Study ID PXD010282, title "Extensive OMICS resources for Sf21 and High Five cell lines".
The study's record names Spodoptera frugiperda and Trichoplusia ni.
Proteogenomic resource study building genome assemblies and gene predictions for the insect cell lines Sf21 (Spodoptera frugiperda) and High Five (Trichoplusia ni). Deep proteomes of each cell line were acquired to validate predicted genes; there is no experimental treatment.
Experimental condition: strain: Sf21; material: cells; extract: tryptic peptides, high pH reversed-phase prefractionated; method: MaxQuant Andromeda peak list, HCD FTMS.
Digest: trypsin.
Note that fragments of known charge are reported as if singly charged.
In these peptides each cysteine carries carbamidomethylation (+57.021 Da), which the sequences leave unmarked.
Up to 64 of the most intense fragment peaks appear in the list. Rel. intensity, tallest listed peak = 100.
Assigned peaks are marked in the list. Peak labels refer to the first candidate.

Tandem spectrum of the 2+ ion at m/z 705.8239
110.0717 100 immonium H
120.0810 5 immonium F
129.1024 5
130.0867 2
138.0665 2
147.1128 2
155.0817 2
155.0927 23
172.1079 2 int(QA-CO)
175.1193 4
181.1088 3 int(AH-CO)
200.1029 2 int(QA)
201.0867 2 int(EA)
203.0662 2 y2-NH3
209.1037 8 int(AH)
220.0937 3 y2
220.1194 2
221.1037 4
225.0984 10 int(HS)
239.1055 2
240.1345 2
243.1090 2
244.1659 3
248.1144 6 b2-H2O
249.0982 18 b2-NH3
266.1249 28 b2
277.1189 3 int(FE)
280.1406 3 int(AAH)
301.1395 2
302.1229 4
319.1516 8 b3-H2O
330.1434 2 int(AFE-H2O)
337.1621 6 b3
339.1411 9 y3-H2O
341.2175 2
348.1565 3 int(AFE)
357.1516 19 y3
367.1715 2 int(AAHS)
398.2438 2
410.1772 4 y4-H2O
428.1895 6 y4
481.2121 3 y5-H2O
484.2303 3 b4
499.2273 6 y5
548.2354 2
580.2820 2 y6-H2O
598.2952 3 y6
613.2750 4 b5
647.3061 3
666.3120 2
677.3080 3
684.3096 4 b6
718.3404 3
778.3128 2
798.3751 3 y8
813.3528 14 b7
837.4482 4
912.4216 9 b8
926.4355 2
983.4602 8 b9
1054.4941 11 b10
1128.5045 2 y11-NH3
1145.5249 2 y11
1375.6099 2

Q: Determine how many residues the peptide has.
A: Number of residues: 13.

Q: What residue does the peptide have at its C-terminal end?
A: N, asparagine.

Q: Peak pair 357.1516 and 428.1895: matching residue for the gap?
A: Observed 71.0379, residue mass 71.0371, matched to alanine (A).

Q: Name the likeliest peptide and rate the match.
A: HQAFEAEVAAHSN
Confidence in the match: very high